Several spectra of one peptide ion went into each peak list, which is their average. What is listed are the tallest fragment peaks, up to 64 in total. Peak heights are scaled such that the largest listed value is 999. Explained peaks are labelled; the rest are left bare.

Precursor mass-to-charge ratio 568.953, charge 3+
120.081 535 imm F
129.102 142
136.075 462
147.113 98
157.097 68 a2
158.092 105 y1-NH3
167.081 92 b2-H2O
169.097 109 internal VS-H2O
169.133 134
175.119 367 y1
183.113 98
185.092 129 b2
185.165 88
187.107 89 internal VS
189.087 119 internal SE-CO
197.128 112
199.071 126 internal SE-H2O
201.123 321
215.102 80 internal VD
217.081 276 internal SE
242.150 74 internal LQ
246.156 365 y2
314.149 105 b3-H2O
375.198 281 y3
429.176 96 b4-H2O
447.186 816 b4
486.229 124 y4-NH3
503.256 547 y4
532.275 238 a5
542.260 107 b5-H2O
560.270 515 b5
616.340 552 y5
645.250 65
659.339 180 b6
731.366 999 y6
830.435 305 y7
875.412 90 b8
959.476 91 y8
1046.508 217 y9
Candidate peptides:
1. PSFDIVSEVDLQEAR (confidence 0.99)
Modifications: none
Calculated mass: 1703.8366 Da
Bond coverage: 12 of 14
Protein: Nucleotide-binding protein YajQ (yajQ, P0A8E7)
Protein positions: 2-16
Order taken from the database: P1-S2, F3-D4

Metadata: Sample origin: Escherichia coli. Precursor fragmentation: HCD.